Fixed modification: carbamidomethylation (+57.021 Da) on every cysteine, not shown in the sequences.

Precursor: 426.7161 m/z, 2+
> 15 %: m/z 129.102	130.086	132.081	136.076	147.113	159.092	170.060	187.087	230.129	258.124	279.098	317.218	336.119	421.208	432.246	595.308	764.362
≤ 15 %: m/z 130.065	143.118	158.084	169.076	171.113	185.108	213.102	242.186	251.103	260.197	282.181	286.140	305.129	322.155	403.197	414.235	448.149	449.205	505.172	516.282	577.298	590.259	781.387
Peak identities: 147.113 y1, 260.197 y2, 317.218 y3, 432.246 y4, 595.308 y5, 781.387 y6, 258.124 b2, 129.102 y1-H2O, 130.086 y1-NH3, 242.186 y2-H2O, 414.235 y4-H2O, 577.298 y5-H2O, 764.362 y6-NH3, 230.129 a2, 143.118 internal GL-CO, 171.113 internal GL, 251.103 internal YD-CO, 279.098 internal YD, 286.140 internal DGL, 336.119 internal YDG, 449.205 internal YDGL, 136.076 imm. Y, 159.092 imm. W
Match: AWYDGLK - 0.99
PTMs: none; Molecular formula: C41H57N9O11; Backbone bonds with an ion: 6 of 6; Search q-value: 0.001; Residues whose order the peaks leave open: none

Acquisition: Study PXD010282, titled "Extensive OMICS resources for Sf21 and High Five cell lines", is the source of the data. The study covers Spodoptera frugiperda and Trichoplusia ni. Recorded for this sample: strain: Sf21; material: cells; extract: tryptic peptides, high pH reversed-phase prefractionated; method: MaxQuant Andromeda peak list, HCD FTMS. Peptides were generated by digestion with trypsin. Peaks come from MaxQuant's processed lists, in which most multiply charged fragments are given as 1+.